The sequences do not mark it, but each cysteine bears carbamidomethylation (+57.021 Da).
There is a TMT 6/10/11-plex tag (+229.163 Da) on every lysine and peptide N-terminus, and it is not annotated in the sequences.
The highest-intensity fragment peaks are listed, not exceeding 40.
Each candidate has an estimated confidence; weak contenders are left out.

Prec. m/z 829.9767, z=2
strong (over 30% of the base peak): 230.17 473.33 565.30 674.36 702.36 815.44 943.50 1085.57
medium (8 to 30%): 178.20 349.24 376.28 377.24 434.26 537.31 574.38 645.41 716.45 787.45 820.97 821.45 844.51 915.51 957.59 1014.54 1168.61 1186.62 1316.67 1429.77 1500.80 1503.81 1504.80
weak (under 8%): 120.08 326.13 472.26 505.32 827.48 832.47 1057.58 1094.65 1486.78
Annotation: y1 376.28; y2 473.33; y3 574.38; y4 645.41; y5 716.45; y6 844.51; y7 957.59; y8 1094.65; b1 377.24; b2 434.26; b3 565.30; b4 702.36; b5 815.44; b6 943.50; b6++ 472.26; b7 1014.54; b8 1085.57; b9 1186.62; y6-NH3 827.48; b9-H2O 1168.61; a1 349.24; a3 537.31; a4 674.36; a5 787.45; a6 915.51; a8 1057.58; prec-H2O++ 820.97; int(GMH) 326.13; imm. F 120.08; cleaved tag 230.17
Best hit: FGMHLQAATPK
Probability: 99%
PTMs: only the fixed ones
Monoisotopic mass: 1657.9380 Da
Mass error: +0.5 ppm
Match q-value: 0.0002
Protein: Ornithine transcarbamylase, mitochondrial (Otc, P11725)
Organism: Mus musculus
Precursor neutral mass: 1657.939 Da

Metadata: In terms of species, the sample is from Mus musculus. Conditions of this sample: run type: fraction series; material: liver; genotype: Hlcs floxed; time: 24 h fasted; tmt mix: eGFP-injected control and iCre-injected Hlcs liver knockout; fraction: 12. Peptides were generated by digestion with trypsin. Spectra were acquired by HCD fragmentation; the instrument was Orbitrap Fusion Lumos.